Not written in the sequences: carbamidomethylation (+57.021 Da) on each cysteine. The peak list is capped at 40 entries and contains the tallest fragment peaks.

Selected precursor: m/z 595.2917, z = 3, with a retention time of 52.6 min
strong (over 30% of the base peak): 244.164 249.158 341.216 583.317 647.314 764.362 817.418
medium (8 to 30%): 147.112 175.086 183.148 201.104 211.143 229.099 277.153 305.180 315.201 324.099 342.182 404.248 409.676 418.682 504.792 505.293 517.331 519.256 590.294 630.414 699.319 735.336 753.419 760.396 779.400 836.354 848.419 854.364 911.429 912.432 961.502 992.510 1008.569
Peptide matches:
#1 YCSLAATSLGLGAGM(ox)APK (prob. 99%)
Formula: C76H126N20O25S2
Mass error: -6.3 ppm
Share of listed intensity explained: 48%
Cleavages seen: 10 of 17
Precursor neutral mass: 1782.853 Da
Order not shown by the fragments: Y1-C2, S3-S8, G14-M15
Annotation: y1 at 147.11, y2 at 244.16, y3 at 315.20, b2 at 324.10, int(LGLG) at 341.22, y5 at 519.26, y7-CH4SO at 583.32, y6 at 590.29, y7 at 647.31, y9-CH4SO at 753.42, y8 at 760.40, y9 at 817.42, b8-H2O at 836.35, b8 at 854.36

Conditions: enzyme=trypsin. The instrument was Orbitrap Fusion Lumos, and the fragmentation method was HCD.